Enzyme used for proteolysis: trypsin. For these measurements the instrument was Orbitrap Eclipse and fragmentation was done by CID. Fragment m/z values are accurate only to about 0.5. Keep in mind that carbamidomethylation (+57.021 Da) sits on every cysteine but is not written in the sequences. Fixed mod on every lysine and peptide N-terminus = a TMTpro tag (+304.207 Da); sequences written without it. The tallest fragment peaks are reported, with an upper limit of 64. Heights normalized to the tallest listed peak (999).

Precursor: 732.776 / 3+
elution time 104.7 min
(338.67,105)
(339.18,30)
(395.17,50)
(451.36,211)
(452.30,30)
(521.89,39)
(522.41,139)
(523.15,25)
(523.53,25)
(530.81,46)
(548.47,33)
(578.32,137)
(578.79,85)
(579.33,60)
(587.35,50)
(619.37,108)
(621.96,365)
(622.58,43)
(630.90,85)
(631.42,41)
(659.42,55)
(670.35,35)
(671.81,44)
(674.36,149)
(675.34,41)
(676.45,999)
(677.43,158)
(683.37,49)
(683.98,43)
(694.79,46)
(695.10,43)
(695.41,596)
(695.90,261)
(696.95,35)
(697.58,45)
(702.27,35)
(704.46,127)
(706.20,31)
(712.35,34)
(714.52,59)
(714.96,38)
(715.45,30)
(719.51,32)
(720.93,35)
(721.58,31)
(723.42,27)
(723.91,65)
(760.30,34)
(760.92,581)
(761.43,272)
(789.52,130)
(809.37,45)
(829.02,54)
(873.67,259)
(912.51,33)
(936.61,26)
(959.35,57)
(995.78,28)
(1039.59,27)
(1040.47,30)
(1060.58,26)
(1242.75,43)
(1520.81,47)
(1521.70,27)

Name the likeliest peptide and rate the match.
  VILDDVTLSFLPGAK - confident

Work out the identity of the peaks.
y_1 451.36, y_2 522.41, y_4 676.45, y_4++ 338.67, y_5 789.52, y_6 936.61, y_9++ 619.37, b_7 1060.58, b_7++ 530.81, b_8++ 587.35, b_9++ 630.90, b_10++ 704.46, b_11 1520.81, b_11++ 760.92, b_14++ 873.67, y_4-NH3 659.42, b_7-H2O++ 521.89, b_8-H2O++ 578.32, b_9-H2O 1242.75, b_9-H2O++ 621.96, b_10-H2O++ 695.41, b_13-H2O++ 829.02, y_1 isotope 452.30, y_4 isotope 677.43, b_11 isotope 1521.70

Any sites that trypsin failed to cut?
No site was missed.

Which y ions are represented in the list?
y1, y2, y4, y5, y6 and y9.